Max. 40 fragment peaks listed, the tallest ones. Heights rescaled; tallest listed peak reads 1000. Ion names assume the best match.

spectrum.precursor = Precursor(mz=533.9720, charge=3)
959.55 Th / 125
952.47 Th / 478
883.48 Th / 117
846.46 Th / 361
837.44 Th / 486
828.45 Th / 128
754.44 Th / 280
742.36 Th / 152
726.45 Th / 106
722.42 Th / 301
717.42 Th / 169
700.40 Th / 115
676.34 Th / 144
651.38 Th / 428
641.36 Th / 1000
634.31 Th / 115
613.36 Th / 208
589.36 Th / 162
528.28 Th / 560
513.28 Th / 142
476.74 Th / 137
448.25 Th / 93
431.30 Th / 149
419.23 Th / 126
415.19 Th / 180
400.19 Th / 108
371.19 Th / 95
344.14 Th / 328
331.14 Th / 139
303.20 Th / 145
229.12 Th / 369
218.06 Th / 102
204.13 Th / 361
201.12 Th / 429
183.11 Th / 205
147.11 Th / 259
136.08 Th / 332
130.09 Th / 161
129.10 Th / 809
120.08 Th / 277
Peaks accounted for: 129.10 -> y1-H2O, 130.09 -> y1-NH3, 147.11 -> y1, 371.19 -> int IEQ, 528.28 -> b4, 589.36 -> y5, 613.36 -> a5, 641.36 -> b5, 700.40 -> y6-NH3, 717.42 -> y6, 726.45 -> a6, 754.44 -> b6, 828.45 -> y7-H2O, 846.46 -> y7, 883.48 -> b7, 959.55 -> y8
Candidate: REELLIEQSNLKK
Estimated probability: 0.99
PTMs: none | Monoisotopic mass: 1598.8992 Da | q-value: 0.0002 | Protein: Transcription termination factor Rho (rho, H9UBJ4) | Organism: Fervidobacterium pennivorans | Precursor neutral mass: 1598.894 Da

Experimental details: Sample source (organism): Fervidobacterium pennivorans DSM 9078. Recorded for this sample: strain: DSM 9078; genome: CP003260. The digesting enzyme was trypsin. Instrument: Orbitrap Exploris 480.